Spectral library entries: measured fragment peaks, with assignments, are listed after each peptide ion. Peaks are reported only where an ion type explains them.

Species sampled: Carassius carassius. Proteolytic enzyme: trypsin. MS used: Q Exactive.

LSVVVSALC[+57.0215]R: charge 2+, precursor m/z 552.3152
    [171.149:8] internal-VV-CO
    [173.128:4] a2
    [175.119:9] y1
    [183.112:2] b2-H2O
    [199.144:3] internal-VV
    [201.124:8] b2
    [282.181:23] b3-H2O
    [300.191:8] b3
    [381.246:3] b4-H2O
    [448.233:3] y3
    [519.269:4] y4
    [606.300:43] y5
    [705.370:100] y6
    [804.438:67] y7
    [903.502:22] y8
    [990.547:8] y9
Confidence: confident

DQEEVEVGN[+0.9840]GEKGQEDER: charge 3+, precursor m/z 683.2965
    [175.119:6] y1
    [186.123:8] internal-KG
    [187.071:3] internal-GE
    [216.099:5] a2
    [226.081:5] b2-H2O
    [227.066:16] b2-NH3
    [229.119:5] internal-EV
    [244.092:31] b2
    [259.094:5] internal-EE
    [304.162:56] y2
    [356.111:6] b3-NH3
    [373.134:7] b3
    [715.312:11] y6-H2O
    [733.308:30] y6
    [902.904:50] y16++
    [1047.472:23] y9
    [1219.529:59] y11
    [1318.586:57] y12
    [1447.620:95] y13
    [1546.704:100] y14
    [1675.735:77] y15
Confidence: probable

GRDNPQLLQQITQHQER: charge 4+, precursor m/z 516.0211
    [175.119:23] y1
    [226.118:20] internal-PQ
    [242.148:12] internal-QL
    [270.631:13] b5++
    [391.200:17] b7++
    [426.176:16] b4-NH3
    [432.220:17] y3
    [443.199:100] b4
    [569.277:56] y4
    [575.293:28] y9-H2O++
    [575.786:81] y9-NH3++
    [668.306:24] b6
    [780.368:19] y6-H2O
    [781.388:28] b7
    [798.381:50] y6
    [911.467:69] y7
    [1039.525:31] y8
    [1280.664:54] y10
Confidence: confident